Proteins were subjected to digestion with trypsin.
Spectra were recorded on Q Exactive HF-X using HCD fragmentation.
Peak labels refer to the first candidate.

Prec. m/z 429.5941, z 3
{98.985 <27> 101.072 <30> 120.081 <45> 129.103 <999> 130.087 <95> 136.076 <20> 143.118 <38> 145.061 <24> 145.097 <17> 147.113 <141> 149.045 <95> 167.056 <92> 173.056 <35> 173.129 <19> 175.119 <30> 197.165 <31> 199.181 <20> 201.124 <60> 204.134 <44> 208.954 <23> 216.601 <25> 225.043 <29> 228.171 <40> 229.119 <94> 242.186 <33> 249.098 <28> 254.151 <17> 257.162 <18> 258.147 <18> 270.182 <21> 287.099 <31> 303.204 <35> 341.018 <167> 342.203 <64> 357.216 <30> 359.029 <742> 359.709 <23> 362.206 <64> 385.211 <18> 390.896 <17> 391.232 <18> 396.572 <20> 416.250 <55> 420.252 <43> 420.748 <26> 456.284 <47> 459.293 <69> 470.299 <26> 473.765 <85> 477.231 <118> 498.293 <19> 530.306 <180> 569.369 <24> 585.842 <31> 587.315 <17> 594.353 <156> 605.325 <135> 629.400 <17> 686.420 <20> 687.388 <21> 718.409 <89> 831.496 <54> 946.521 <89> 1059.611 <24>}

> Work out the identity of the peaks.
y1 +K (147.113) | y3 +SQ (362.206) | y4 +D (477.231) | y5 +K (605.325) | y6 +L (718.409) | y6 2+ (359.709) | y7 +I (831.496) | y7 2+ (416.250) | y8 +D (946.521) | y8 2+ (473.765) | y9 +I (1059.611) | y9 2+ (530.306) | y10 2+ +K (594.353) | y10 3+ (396.572) | b2 +VK (228.171) | b4 +ID (456.284) | b5 +I (569.369) | y1-H2O (129.103) | y1-NH3 (130.087) | y2-H2O (257.162) | y2-NH3 (258.147) | y5-H2O (587.315) | y10-NH3 2+ (585.842) | b9-NH3 2+ (498.293) | int. IDI (342.203) | int. KID (357.216) | int. KIDI (470.299) | imm Q (101.072)

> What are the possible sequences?
  VKIDILKDSQK (prob. 99%)